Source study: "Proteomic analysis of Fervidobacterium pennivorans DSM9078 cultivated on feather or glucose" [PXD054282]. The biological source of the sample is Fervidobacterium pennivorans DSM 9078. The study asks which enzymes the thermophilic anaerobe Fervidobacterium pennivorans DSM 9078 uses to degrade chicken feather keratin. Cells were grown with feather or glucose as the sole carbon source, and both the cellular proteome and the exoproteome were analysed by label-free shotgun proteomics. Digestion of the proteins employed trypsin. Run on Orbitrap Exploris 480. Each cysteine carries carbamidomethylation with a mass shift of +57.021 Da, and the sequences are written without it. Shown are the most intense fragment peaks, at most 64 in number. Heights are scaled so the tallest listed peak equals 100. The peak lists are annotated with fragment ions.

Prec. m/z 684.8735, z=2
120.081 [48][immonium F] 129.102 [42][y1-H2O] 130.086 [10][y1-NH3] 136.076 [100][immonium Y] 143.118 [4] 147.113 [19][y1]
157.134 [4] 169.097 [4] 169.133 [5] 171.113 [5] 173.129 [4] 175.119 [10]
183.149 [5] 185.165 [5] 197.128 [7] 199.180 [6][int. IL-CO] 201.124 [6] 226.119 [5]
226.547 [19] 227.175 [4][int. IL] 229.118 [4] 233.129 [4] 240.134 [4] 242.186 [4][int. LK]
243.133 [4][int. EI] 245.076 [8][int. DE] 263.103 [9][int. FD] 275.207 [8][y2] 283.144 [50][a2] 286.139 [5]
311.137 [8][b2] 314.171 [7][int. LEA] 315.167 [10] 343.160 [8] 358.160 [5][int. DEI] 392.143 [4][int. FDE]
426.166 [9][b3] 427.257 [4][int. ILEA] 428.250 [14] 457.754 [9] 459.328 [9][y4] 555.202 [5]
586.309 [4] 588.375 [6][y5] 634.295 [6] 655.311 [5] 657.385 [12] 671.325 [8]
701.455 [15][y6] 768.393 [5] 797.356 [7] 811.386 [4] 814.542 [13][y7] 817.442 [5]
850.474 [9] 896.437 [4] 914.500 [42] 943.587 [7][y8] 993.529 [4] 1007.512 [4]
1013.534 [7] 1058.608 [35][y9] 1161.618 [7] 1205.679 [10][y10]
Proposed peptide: YFDEILEALKK, probability 0.99
Theoretical neutral mass: 1367.7337 Da | Error: -0.9 ppm | Bond coverage: 9 of 10 | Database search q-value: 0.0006 | From protein: Dipeptidase, putative (Ferpe_1227, H9UCS2) | Protein positions: 15-25 | Protein's organism: Fervidobacterium pennivorans | Measured neutral mass: 1367.732 Da